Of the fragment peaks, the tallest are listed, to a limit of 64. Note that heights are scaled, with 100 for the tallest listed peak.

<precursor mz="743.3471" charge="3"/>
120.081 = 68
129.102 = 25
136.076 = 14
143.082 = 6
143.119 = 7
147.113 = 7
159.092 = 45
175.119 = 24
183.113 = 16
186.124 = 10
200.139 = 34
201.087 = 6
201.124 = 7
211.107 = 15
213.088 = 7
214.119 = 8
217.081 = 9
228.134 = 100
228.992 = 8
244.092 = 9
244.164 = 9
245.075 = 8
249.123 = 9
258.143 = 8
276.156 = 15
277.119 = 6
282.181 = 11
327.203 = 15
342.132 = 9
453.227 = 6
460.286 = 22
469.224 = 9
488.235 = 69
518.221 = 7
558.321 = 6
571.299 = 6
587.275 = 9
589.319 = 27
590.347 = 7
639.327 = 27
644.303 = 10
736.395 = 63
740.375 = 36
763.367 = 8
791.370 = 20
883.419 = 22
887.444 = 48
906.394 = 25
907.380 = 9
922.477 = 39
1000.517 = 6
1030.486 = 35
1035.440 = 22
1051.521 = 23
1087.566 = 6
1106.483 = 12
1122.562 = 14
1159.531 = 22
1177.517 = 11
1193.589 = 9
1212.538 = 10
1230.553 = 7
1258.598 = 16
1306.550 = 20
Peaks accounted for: y1+ +R = 175.119, y4+ +TLA = 460.286, y5+ +E = 589.319, y6+ +F = 736.395, y7+ +W = 922.477, y8+ +E = 1051.521, y9+ +A = 1122.562, y10+ +A = 1193.589, b5+ = 587.275, b6+ +G = 644.303, b7+ +F = 791.370, b8+ +D = 906.394, b9+ +E = 1035.440, b9++ = 518.221, b10+ +A = 1106.483, b11+ +A = 1177.517, b12+ +E = 1306.550, y7-NH3++ = 453.227, a7+ = 763.367, immonium F = 120.081, immonium W = 159.092
Call: TAREEGFDEAAEWFETLAR
Confidence: 99%
Alternatives: none close
Mods: none; Mass error: +0.6 ppm; Intensity explained: 40%; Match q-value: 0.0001; Measured neutral mass: 2227.019 Da; Order not fixed by the main ion series: T1-E5, T16-A18
Probable co-eluting peptide: LNVEFFFTPDEK (2+), giving y1+ = 147.113, b2+ = 228.134, y2+ = 276.156, b3+ = 327.203, y4+ = 488.235, y7+ = 883.419, y8+ = 1030.486, y9+ = 1159.531, y10+ = 1258.598

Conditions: Sample details: organism: Metallosphaera javensis; material: whole cells; treatment: none (host monoculture). The protease here was trypsin. Setup: Orbitrap Exploris 480, HCD.